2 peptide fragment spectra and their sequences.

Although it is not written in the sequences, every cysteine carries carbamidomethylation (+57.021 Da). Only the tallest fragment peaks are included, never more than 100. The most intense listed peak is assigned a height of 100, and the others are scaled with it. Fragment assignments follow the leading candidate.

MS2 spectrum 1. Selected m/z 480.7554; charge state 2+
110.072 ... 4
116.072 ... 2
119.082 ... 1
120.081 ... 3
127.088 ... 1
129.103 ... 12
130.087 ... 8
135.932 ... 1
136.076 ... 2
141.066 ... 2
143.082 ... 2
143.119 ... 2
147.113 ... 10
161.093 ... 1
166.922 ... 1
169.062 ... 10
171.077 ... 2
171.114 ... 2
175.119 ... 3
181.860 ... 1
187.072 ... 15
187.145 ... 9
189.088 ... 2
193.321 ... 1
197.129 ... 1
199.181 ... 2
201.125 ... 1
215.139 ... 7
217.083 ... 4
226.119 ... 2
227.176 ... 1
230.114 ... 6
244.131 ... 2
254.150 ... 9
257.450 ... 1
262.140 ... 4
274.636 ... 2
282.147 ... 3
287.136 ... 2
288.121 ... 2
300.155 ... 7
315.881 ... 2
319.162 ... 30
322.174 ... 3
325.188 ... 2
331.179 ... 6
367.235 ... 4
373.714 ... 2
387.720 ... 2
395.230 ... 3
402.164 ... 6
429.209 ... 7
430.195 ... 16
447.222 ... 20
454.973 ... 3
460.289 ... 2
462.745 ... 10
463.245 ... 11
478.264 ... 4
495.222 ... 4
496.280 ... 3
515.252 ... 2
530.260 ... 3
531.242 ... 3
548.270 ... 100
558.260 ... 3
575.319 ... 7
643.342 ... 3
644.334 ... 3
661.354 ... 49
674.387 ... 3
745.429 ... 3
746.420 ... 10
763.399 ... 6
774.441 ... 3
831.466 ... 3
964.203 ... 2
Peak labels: 147.11: y1 | 262.14: y2 | 319.16: y3 | 447.22: y4 | 548.27: y5 | 274.64: y5(2+) | 661.35: y6 | 331.18: y6(2+) | 774.44: y7 | 387.72: y7(2+) | 831.47: y8 | 187.07: b2 | 300.16: b3 | 129.10: y1-18 | 130.09: y1-17 | 244.13: y2-18 | 429.21: y4-18 | 430.20: y4-17 | 530.26: y5-18 | 531.24: y5-17 | 643.34: y6-18 | 644.33: y6-17 | 322.17: y6-18(2+) | 169.06: b2-18 | 282.15: b3-18 | 395.23: b4-18 | 496.28: b5-18 | 143.12: GL-28 internal | 171.11: GL internal | 187.15: LT-28 internal | 197.13: LT-18 internal | 199.18: LL-28 internal | 215.14: LT internal | 227.18: LL internal | 230.11: TQ internal | 287.14: TQG internal | 402.16: TQGD internal
Call: EGLLTQGDK
Est. probability: 99%
Protein match: 3-keto-steroid reductase/17-beta-hydroxysteroid dehydrogenase 7 (HSD17B7, P56937)
Protein's organism: Homo sapiens
Measured neutral mass: 959.496 Da

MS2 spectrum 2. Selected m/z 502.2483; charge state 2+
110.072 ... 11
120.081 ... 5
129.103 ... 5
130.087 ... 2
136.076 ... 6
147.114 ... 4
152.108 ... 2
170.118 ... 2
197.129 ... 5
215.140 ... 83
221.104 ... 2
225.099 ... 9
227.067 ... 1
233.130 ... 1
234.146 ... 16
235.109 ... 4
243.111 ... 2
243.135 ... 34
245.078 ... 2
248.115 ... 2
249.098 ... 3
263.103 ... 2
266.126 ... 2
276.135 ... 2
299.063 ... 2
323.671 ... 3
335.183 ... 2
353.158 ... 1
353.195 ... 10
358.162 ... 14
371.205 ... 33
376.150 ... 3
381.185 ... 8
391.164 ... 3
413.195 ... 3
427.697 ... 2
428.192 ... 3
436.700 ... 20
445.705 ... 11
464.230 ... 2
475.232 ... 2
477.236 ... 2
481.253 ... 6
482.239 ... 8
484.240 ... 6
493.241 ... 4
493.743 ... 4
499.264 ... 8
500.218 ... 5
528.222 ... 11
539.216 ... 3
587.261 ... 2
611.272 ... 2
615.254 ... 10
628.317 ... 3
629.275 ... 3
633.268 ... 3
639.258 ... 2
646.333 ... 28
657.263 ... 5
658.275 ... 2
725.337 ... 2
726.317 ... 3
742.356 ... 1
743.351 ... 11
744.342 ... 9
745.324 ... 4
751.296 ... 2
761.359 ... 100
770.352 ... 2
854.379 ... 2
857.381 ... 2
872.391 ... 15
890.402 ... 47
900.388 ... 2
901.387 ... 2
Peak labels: 147.11: y1 | 234.15: y2 | 371.21: y3 | 499.26: y4 | 646.33: y5 | 323.67: y5(2+) | 761.36: y6 | 381.19: y6(2+) | 890.40: y7 | 445.71: y7(2+) | 243.14: b2 | 358.16: b3 | 770.35: b6 | 857.38: b7 | 129.10: y1-18 | 130.09: y1-17 | 353.20: y3-18 | 481.25: y4-18 | 482.24: y4-17 | 628.32: y5-18 | 743.35: y6-18 | 872.39: y7-18 | 436.70: y7-18(2+) | 215.14: a2 | 742.36: a6 | 493.24: parent-18(2+) | 225.10: HS internal | 227.07: ED-18 internal | 235.11: DF-28 internal | 245.08: ED internal | 263.10: DF internal | 266.13: QH internal | 276.14: FQ internal | 353.16: QHS internal | 391.16: DFQ internal | 413.20: FQH internal | 528.22: DFQH internal | 110.07: immonium H | 120.08: immonium F | 493.74: parent-18(2+)+i
Call: LEDFQHSK
Est. probability: 99%
Protein match: 3-keto-steroid reductase/17-beta-hydroxysteroid dehydrogenase 7 (HSD17B7, P56937)
Protein's organism: Homo sapiens
Measured neutral mass: 1002.482 Da

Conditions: This one is from Homo sapiens. These are HCD spectra.